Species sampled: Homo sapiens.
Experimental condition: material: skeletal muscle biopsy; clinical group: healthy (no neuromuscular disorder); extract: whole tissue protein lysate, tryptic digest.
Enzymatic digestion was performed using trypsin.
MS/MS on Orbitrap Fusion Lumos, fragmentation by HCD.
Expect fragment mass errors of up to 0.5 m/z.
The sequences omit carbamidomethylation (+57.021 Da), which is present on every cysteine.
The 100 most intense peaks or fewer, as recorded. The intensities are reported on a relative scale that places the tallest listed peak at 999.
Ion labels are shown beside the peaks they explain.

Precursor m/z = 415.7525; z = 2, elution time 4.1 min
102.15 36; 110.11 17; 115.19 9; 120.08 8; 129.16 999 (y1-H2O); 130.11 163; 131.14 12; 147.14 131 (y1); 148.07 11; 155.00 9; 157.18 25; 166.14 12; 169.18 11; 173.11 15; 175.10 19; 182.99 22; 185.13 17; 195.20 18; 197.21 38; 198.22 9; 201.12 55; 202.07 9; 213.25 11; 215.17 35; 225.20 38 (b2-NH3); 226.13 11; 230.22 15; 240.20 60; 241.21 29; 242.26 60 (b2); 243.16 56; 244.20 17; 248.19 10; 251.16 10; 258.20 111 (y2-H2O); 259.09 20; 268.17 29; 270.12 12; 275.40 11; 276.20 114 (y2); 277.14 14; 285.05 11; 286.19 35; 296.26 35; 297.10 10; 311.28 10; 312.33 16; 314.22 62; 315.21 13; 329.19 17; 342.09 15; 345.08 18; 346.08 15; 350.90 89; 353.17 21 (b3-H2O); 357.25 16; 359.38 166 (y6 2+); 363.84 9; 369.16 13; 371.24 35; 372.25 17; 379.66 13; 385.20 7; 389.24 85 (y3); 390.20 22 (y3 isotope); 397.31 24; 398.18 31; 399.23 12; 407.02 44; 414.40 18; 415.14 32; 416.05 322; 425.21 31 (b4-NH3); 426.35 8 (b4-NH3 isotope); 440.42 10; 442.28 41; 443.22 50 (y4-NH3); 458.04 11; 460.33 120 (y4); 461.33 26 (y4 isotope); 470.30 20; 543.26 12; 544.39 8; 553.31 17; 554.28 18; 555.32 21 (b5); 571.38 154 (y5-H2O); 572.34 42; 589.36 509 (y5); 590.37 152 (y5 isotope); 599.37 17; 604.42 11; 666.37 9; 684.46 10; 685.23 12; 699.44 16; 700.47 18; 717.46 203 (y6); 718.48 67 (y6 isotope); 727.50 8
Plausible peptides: {"LKEALEK": "90%"}
Modified residues: none; Formula: C37H67N9O12; Calculated mass: 829.4909 Da; Share of listed intensity explained: 60%; Backbone bonds with an ion: 6 of 6